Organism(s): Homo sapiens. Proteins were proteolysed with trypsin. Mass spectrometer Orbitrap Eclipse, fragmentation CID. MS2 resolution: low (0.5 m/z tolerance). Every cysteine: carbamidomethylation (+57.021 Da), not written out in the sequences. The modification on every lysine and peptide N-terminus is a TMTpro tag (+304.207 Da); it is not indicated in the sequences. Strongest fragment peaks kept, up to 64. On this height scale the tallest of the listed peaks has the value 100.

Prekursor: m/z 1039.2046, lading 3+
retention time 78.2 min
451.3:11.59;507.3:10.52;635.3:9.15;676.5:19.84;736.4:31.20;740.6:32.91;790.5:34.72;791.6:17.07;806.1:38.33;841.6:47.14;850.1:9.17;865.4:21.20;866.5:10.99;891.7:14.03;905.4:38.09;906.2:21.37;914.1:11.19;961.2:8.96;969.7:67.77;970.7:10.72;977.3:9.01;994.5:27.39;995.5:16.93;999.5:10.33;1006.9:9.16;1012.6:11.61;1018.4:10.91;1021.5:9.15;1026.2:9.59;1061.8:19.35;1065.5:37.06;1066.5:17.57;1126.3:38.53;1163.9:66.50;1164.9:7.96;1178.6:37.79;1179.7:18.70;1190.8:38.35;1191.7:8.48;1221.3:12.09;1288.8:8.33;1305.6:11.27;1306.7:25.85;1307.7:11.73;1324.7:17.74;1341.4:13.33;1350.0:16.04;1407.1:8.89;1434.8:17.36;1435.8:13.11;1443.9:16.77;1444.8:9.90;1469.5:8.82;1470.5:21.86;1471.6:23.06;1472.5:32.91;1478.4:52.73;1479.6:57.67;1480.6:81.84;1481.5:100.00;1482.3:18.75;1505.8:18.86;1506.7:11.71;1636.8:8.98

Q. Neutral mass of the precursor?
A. 3114.592 Da = 3 × (m/z − 1.00728).

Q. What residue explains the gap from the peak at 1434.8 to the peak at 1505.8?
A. Observed difference: 71.0. Matching residue: alanine (A). Residue mass: 71.0.

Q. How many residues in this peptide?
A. It contains 21 residues.

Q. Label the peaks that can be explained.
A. 969.7: b11^2, 1163.9: y17^2, 841.6: b9^2, 1126.3: b14^2, 1190.8: b15^2, 806.1: b8^2, 905.4: b10^2, 1178.6: y10, 1065.5: y9, 790.5: b4, 740.6: b7^2, 736.4: y6, 994.5: y8, 1306.7: y11, 1471.6: b20^2, 865.4: y7, 676.5: b6^2, 1061.8: b13^2, 1505.8: y13, 1179.7: y10+i, 1324.7: b18-H2O^2, 1066.5: y9+i, 1434.8: y12, 791.6: b4+i, 995.5: y8+i, 1350.0: y20^2, 1435.8: y12+i, 1221.3: y18^2, 1307.7: y11+i, 1506.7: y13+i, 1305.6: b17^2, 866.5: y7+i, 507.3: y4, 1026.2: b12^2, 635.3: y5, 1636.8: y14, 1407.1: b19^2

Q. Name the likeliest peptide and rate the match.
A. LQEDKEQMAQQLAEETQGFQR - almost certain

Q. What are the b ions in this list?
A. b4, b6, b7, b8, b9, b10, b11, b12, b13, b14, b15, b17, b19 and b20.

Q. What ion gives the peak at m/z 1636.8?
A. The ion y14 gives the peak at m/z 1636.8; it corresponds to the last 14 residues (MAQQLAEETQGFQR), charge 1+.